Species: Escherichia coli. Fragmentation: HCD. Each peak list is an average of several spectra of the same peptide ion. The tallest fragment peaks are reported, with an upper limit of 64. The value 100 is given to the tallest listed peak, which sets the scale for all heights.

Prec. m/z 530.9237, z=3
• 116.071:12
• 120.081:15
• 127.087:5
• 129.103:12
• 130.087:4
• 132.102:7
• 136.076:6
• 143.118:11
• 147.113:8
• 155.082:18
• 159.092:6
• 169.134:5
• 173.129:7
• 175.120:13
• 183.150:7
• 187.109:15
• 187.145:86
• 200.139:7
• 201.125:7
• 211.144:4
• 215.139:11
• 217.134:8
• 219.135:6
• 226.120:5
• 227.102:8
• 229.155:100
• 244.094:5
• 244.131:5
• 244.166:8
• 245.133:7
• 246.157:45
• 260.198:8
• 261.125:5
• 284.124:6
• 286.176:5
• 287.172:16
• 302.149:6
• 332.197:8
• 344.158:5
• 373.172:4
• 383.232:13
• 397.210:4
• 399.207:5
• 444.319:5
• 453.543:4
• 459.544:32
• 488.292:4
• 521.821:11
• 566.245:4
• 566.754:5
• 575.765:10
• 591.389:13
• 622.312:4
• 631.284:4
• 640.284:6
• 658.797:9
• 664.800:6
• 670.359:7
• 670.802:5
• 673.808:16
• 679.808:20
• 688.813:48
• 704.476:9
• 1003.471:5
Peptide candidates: {"TLPELSFAYLGDAR with a potassium ion in place of a proton (+37.956 Da); the site is not settled": "good, 90%"}
What each peak is: 120.081 [imm F], 136.076 [imm Y], 175.120 [y1], 187.145 [a2], 215.139 [b2], 244.094 [int(GDA)], 246.157 [y2], 344.158 [y3-NH3], 459.544 [y12(3+)], 631.284 [y11-H2O(2+)], 640.284 [y11(2+)], 679.808 [y12-H2O(2+)], 688.813 [y12(2+)]